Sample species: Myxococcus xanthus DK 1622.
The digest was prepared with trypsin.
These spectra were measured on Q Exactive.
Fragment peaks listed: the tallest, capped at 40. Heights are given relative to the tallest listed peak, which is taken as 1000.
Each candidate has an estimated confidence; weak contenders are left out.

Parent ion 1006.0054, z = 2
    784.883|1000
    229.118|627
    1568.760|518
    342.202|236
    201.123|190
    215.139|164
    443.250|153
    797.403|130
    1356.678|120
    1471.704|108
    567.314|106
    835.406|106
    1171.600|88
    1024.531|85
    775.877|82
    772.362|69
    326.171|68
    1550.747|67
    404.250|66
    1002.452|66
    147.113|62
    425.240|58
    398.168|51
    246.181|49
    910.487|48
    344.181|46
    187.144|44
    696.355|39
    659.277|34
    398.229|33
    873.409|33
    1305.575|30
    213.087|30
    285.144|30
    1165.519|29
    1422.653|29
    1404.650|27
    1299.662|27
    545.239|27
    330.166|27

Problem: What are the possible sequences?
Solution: VELTPN[Deamidated]GQFNITEYGTVK (very strong, 99%)

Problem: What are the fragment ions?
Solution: 147.113 = y1; 246.181 = y2; 404.250 = y4; 567.314 = y5; 696.355 = y6; 797.403 = y7; 910.487 = y8; 1024.531 = y9; 1171.600 = y10; 1299.662 = y11; 1356.678 = y12; 1471.704 = y13; 1568.760 = y14; 784.883 = y14^2; 835.406 = y15^2; 229.118 = b2; 342.202 = b3; 443.250 = b4; 1550.747 = y14-H2O; 775.877 = y14-H2O^2; 425.240 = b4-H2O; 201.123 = a2; 187.144 = int LT-CO; 213.087 = int PN[Deamidated]; 215.139 = int LT; 326.171 = int ELT-H2O; 344.181 = int ELT; 398.168 = int PN[Deamidated]GQ; 545.239 = int PN[Deamidated]GQF; 659.277 = int PN[Deamidated]GQFN

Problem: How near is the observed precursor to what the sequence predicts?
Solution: Theory gives m/z 1006.0046; the error is then +0.8 ppm.